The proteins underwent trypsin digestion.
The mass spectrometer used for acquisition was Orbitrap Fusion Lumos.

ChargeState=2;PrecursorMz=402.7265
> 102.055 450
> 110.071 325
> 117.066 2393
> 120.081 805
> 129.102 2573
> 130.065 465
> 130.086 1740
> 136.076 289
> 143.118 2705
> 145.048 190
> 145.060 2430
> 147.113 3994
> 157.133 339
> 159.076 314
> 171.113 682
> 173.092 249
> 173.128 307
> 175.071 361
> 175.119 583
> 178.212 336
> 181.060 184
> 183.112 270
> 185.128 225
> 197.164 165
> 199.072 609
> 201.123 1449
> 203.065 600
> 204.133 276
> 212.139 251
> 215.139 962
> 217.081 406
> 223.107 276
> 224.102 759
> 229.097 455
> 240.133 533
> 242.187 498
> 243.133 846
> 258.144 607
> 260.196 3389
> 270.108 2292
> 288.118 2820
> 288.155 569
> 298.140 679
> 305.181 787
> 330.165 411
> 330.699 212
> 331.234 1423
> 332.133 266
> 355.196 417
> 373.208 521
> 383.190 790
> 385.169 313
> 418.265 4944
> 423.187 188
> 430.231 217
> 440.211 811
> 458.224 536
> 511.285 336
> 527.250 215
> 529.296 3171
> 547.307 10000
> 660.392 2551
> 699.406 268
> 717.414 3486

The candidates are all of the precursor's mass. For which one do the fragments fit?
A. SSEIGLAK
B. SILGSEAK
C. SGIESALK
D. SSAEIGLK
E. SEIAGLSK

Final answer: C, SGIESALK. Matched b and y ion counts: 4 for A, 3 for B, 10 for C, 4 for D and 5 for E.

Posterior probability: 99%
Ions assigned:
imm(E) 102.055
a2 117.066
y1-H2O 129.102
y1-NH3 130.086
internal GI-CO 143.118
b2 145.060
y1 147.113
internal AL-CO 157.133
internal SA 159.076
internal GI 171.113
internal AL 185.128
internal ES-H2O 199.072
y4-NH3^2 201.123
internal IE-CO 215.139
internal ES 217.081
b3-H2O 240.133
y2-H2O 242.187
internal IE 243.133
b3 258.144
y2 260.196
internal ESA-H2O 270.108
internal ESA 288.118
internal IES 330.165
y6^2 330.699
y3 331.234
y4 418.265
b6-H2O 527.250
y5-H2O 529.296
y5 547.307
y6 660.392
y7-H2O 699.406
y7 717.414